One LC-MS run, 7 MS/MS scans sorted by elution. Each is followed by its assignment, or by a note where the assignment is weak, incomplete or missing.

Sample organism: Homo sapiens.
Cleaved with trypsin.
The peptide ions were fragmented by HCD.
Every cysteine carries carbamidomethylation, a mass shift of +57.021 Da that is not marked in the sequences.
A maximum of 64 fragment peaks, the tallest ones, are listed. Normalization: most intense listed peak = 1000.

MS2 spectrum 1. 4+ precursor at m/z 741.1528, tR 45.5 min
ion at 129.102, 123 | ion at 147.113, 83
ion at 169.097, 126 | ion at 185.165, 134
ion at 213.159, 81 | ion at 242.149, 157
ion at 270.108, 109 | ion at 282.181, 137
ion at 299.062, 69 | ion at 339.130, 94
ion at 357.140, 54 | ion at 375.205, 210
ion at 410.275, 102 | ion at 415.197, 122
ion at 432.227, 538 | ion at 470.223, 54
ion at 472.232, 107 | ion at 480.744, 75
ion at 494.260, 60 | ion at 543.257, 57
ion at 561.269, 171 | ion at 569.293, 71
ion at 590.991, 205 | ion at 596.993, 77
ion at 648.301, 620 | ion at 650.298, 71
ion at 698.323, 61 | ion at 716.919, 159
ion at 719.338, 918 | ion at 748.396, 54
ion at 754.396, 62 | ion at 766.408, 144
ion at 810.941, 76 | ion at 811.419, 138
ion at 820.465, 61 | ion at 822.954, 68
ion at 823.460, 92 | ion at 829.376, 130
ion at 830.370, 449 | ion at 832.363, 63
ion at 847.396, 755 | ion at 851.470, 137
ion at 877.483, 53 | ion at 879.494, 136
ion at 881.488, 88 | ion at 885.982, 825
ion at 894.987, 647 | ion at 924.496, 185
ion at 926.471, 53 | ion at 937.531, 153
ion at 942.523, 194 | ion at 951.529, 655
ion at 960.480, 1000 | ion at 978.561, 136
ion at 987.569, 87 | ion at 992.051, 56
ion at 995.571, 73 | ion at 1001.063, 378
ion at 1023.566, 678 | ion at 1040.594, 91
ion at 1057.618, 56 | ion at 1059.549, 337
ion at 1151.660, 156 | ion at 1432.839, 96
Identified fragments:
y1 +K 147.113
y3 +PM 375.205
y4 +G 432.227
y5 +E 561.269
y6 +S 648.301
y7 +A 719.338
y8 +Q 847.396
y9 +I 960.480
y9^2+ 480.744
y10 +V 1059.549
b4 472.232
b6 +PE 698.323
b7 +L 811.419
b8 +L 924.496
b9 +V 1023.566
b10 +K 1151.660
b13 +PAL 1432.839
b13^2+ 716.919
b15^2+ +PD 822.954
b16^2+ +G 851.470
b17^2+ +S 894.987
b17^3+ 596.993
b18^2+ +L 951.529
b19^2+ +V 1001.063
y1-H2O 129.102
y4-NH3 415.197
y5-H2O 543.257
y8-NH3 830.370
b17-H2O^2+ 885.982
b18-H2O^2+ 942.523
b19-H2O^2+ 992.051
a9 995.571
int. PA 169.097
int. LV-CO 185.165
int. LV 213.159
int. IQ 242.149
int. PDG 270.108
int. PAL 282.181
int. PDGS 357.140
int. KPAL 410.275
int. PDGSL 470.223
int. PALPD 494.260
int. PDGSLV 569.293
b15^2+ isotope 823.460
Sequence: MPSRPELLVKPALPDGSLVIQASEGPMK as its M+1 isotope
P(correct): 90%

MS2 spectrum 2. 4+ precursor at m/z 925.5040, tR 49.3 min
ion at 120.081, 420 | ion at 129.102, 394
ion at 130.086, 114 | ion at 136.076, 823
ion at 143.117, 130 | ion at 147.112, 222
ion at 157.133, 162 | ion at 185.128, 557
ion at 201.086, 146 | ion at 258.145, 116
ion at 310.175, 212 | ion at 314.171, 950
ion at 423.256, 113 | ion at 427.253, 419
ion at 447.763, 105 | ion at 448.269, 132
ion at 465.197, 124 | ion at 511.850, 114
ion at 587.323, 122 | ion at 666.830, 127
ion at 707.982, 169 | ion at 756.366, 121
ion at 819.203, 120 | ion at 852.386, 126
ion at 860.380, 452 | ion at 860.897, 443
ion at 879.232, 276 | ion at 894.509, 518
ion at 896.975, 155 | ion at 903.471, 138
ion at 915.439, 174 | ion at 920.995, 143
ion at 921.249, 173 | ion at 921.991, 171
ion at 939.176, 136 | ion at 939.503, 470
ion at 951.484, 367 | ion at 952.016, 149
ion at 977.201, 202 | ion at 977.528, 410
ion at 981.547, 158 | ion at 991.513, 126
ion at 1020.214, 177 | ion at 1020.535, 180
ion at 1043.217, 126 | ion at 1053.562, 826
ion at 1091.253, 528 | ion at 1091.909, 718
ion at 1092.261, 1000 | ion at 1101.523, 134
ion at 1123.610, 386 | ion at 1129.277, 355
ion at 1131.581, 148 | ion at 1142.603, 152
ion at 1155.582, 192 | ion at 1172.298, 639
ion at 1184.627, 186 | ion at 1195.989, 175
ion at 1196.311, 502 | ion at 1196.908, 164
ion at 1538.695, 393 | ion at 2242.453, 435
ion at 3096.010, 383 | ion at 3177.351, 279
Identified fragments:
y1 +K 147.112
y23^3+ 939.176
y26^3+ +TEL 1053.562
y27^3+ +L 1091.253
b2 +IA 185.128
b3 +E 314.171
b4 +L 427.253
b30^3+ 1184.627
y1-H2O 129.102
y1-NH3 130.086
y2-NH3 258.145
a2 157.133
p-NH3^4+ 920.995
p-NH3^4+ isotope 921.249
y23^3+ isotope 939.503
Sequence: IAELLTELHQLIKQTQEERSRSEHNLVNIQK as its M+1 isotope
P(correct): 55%
Alternatives: none of these, 45%

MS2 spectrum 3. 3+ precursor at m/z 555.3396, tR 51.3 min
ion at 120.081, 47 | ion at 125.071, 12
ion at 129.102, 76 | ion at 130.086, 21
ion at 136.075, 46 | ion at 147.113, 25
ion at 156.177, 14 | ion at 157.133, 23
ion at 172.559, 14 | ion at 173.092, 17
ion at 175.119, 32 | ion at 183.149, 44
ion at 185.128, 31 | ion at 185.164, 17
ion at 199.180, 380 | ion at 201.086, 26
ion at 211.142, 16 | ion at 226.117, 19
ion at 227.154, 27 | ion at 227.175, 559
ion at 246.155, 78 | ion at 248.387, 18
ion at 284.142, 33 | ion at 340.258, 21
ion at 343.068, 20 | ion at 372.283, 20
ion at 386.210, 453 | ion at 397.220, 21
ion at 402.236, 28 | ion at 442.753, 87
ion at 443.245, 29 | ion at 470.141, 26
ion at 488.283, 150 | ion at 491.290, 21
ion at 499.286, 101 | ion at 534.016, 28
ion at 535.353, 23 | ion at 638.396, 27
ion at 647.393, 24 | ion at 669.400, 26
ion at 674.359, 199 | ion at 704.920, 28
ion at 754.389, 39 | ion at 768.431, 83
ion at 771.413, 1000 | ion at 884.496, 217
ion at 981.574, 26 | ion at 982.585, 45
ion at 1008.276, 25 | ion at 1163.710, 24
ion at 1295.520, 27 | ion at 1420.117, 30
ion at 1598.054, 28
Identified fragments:
y1 +R 175.119
y2 +A 246.155
y4 +LE 488.283
y5 +W 674.359
y6 +P 771.413
y6^2+ 386.210
y7 +L 884.496
y7^2+ 442.753
y6-NH3 754.389
int. EA-CO 173.092
int. LP-CO 183.149
int. LL-CO 199.180
int. EA 201.086
int. LP 211.142
int. LL 227.175
int. LLL 340.258
int. LPW 397.220
Sequence: (ac)-NRLKLLLPWLEAR
P(correct): 98%

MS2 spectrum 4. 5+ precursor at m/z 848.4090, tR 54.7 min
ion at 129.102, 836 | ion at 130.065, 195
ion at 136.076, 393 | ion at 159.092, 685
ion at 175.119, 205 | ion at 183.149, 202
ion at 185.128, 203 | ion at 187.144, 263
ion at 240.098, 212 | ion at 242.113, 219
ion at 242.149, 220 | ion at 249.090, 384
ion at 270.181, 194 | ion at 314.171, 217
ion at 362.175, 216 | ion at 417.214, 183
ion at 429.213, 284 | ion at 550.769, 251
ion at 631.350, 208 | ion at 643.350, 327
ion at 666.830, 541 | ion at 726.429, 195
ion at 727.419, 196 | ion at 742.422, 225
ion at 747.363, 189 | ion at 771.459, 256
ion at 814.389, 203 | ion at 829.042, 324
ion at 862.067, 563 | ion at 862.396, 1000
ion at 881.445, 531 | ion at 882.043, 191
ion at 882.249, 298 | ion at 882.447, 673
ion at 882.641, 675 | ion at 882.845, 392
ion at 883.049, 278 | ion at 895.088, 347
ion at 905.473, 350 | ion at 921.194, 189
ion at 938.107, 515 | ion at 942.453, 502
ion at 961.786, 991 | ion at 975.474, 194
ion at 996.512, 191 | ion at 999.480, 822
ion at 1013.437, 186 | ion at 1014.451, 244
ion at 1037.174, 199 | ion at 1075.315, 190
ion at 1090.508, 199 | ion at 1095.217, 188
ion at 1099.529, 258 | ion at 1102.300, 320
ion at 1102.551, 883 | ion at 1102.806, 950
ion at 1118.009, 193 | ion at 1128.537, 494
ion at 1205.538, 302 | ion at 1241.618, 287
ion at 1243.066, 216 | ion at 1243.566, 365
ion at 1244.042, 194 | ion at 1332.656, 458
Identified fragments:
y1 +R 175.119
y6 747.363
y7 +D 862.396
y8 +I 975.474
y9 +D 1090.508
y10 +D 1205.538
y19^2+ 1118.009
y21^2+ +SY 1243.066
y21^3+ 829.042
y22^3+ +V 862.067
y23^3+ +V 895.088
y24^3+ +E 938.107
y25^3+ +A 961.786
y26^3+ +L 999.480
y27^3+ +I 1037.174
b8 814.389
b9 +Q 942.453
b10 +W 1128.537
b11 +I 1241.618
int. LAE 314.171
immonium Y 136.076
immonium W 159.092
y21^2+ isotope 1243.566
Sequence: VKAVDGDEQWILAEVVSYSHATNKYEVDDIDEEGKER as its M+1 isotope
P(correct): 90%

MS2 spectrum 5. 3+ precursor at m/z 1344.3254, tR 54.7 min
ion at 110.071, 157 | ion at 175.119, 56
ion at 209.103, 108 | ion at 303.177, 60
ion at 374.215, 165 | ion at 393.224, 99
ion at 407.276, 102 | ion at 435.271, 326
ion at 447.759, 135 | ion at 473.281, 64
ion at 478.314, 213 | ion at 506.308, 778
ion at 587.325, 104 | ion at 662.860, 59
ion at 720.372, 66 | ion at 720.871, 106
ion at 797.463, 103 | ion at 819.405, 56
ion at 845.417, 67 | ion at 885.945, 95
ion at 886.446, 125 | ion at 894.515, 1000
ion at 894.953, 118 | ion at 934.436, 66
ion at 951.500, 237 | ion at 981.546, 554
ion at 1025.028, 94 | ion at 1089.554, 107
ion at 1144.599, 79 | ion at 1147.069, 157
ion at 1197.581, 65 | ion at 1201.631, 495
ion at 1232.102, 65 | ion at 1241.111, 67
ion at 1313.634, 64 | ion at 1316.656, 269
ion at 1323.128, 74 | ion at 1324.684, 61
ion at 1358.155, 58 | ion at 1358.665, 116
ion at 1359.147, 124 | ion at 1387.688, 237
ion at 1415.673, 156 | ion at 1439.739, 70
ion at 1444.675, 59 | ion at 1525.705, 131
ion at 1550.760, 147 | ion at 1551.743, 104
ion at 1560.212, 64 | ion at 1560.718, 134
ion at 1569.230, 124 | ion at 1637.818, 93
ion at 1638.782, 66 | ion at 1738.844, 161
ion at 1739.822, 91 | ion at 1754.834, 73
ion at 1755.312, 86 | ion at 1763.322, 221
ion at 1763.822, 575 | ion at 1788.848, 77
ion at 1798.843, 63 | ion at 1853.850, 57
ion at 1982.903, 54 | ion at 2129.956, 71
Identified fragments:
y1 +R 175.119
y2 +Q 303.177
y3 +A 374.215
y4 +V 473.281
y5 +N 587.325
y7 +PL 797.463
y8 +P 894.515
y8^2+ 447.759
y9 +S 981.546
y10 +Y 1144.599
y11 +G 1201.631
y12 +D 1316.656
y13 +A 1387.688
y14 +Y 1550.760
y15^2+ +S 819.405
y16 +T 1738.844
y17 +D 1853.850
y18 +E 1982.903
y19 +F 2129.956
y31^2+ 1763.322
y32^2+ +A 1798.843
b4 435.271
b5 +A 506.308
b12^2+ 662.860
b13 +D 1439.739
b13^2+ 720.372
b15^2+ +YS 845.417
b16^2+ +V 894.953
b17^2+ +L 951.500
b18^2+ +F 1025.028
b19^2+ +E 1089.554
b20^2+ +D 1147.069
b21^2+ +T 1197.581
b22^2+ +S 1241.111
b24^2+ +YA 1358.155
b25^2+ +D 1415.673
b27^2+ +GY 1525.705
b28^2+ +S 1569.230
y31-NH3^2+ 1754.834
b16-H2O^2+ 885.945
b16-NH3^2+ 886.446
b22-H2O^2+ 1232.102
b23-H2O^2+ 1313.634
b28-H2O^2+ 1560.212
b28-NH3^2+ 1560.718
a4 407.276
a5 478.314
int. HA 209.103
immonium H 110.071
b13^2+ isotope 720.871
b24^2+ isotope 1358.665
y31^2+ isotope 1763.822
Sequence: ALIHAPPQRPQDDYSVLFEDTSYADGYSPPLNVAQR
P(correct): 99%

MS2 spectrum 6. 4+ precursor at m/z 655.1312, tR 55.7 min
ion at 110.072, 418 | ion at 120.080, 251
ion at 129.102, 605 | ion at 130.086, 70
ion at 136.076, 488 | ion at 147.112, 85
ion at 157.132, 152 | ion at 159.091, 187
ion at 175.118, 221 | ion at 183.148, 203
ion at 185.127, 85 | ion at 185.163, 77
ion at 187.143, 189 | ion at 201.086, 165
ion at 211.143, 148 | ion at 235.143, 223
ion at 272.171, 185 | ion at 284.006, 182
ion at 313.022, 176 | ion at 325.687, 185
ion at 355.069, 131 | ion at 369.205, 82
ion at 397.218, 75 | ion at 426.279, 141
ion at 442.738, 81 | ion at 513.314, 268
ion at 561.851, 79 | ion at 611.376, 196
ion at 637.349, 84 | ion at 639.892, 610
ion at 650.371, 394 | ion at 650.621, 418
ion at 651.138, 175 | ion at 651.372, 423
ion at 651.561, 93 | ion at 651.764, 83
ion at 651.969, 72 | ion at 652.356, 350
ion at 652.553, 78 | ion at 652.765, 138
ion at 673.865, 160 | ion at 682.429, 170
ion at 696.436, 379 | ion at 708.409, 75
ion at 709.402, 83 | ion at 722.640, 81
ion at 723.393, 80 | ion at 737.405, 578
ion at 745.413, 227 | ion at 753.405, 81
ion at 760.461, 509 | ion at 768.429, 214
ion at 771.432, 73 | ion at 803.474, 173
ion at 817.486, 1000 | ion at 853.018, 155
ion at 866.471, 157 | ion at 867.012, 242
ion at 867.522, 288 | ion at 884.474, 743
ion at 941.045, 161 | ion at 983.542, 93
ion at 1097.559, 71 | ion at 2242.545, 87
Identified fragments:
y1 +R 175.118
y2 +P 272.171
y4 +QL 513.314
y5 +H 650.371
y5^2+ 325.687
y6 +S 737.405
y6^2+ 369.205
y7 +F 884.474
y7^2+ 442.738
y8 +V 983.542
b9^2+ 561.851
b10^2+ +V 611.376
b11^2+ +G 639.892
b12^2+ +L 696.436
b13^2+ +Q 760.461
b14^2+ +N 817.486
b15^2+ +V 867.012
y7-H2O 866.471
p-NH3^4+ 650.621
int. LP-CO 183.148
int. LP 211.143
immonium H 110.072
immonium F 120.080
immonium W 159.091
y5 isotope 651.372
Sequence: ANRRVLLWLVGLQNVFSHQLPR as its M+1 isotope
P(correct): 90%

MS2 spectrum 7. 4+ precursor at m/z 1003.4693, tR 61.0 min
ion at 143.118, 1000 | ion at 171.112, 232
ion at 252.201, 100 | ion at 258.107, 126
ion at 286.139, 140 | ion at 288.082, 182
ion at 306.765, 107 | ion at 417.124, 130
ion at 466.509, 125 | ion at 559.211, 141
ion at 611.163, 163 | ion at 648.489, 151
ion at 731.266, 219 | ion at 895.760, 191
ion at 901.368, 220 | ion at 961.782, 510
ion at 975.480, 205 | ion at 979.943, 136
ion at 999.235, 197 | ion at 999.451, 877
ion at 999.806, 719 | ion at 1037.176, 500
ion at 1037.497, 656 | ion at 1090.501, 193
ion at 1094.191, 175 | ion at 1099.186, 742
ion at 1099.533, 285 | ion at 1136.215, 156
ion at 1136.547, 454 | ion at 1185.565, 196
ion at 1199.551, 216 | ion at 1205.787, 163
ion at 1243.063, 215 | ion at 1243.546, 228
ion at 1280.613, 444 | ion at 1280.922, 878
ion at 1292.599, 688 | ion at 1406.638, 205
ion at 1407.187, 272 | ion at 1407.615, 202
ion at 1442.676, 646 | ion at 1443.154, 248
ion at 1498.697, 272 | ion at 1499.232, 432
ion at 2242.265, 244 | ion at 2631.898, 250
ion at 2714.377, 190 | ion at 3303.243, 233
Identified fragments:
y8 975.480
y9 +D 1090.501
y20^2+ 1199.551
y21^2+ +S 1243.063
y22^2+ +V 1292.599
y24^2+ +EV 1406.638
y25^3+ +A 961.782
y26^2+ +L 1498.697
y27^3+ +I 1037.176
y28^3+ +W 1099.186
y33^3+ 1280.613
b2 +AV 171.112
b3 +D 286.139
b8 901.368
a2 143.118
int. DGD 288.082
int. DGDE 417.124
int. DEQW 559.211
Sequence: AVDGDEQWILAEVVSYSHATNKYEVDDIDEEGKER as its M+1 isotope
P(correct): 90%